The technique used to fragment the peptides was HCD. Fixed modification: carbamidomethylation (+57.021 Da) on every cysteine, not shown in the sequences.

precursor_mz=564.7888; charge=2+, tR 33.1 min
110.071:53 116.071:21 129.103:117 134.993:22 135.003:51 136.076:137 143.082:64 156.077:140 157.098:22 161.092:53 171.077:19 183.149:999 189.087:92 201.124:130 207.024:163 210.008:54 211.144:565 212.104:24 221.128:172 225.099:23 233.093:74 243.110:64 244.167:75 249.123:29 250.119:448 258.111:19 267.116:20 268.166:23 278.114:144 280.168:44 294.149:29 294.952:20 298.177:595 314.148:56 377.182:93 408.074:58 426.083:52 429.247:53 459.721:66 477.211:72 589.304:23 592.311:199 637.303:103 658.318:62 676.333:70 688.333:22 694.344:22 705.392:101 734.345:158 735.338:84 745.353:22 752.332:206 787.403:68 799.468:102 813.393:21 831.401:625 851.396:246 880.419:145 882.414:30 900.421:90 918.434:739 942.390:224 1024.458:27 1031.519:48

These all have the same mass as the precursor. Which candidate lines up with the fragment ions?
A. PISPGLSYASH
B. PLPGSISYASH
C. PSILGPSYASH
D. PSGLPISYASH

Option: A; peptide: PISPGLSYASH. Series b and y, matched ions: 11 for A, 8 for B, 7 for C and 5 for D.

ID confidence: 0.99
Interpreted peaks: 110.071 -> H immonium; 136.076 -> Y immonium; 156.077 -> y1; 183.149 -> a2; 201.124 -> int. IS; 211.144 -> b2; 225.099 -> y2-H2O; 243.110 -> y2; 268.166 -> int. PGL; 280.168 -> b3-H2O; 298.177 -> b3; 314.148 -> y3; 459.721 -> y9++; 477.211 -> y4; 734.345 -> y7; 813.393 -> y8-H2O; 831.401 -> y8; 900.421 -> y9-H2O; 918.434 -> y9; 1031.519 -> y10